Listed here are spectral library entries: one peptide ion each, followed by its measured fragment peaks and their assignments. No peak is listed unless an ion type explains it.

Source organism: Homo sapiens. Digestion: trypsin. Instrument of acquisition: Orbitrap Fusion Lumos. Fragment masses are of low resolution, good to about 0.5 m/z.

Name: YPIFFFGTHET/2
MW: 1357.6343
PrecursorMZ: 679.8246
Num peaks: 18
233.13 72 a(2)
261.05 91 b(2)
346.11 50 a(3) or y(6)++
374.23 25 b(3)
386.20 45 y(3)
487.19 15 y(4)
493.21 13 a(4) or y(8)++
521.25 19 b(4)
544.25 32 y(5)
598.31 33 y(10)++
668.41 15 b(5)
691.22 49 y(6)
838.35 51 y(7)
839.30 24 y(7) isotope
985.37 100 y(8)
986.40 53 y(8) isotope
1098.47 34 y(9)
1099.53 28 y(9) isotope
Confidence: 99%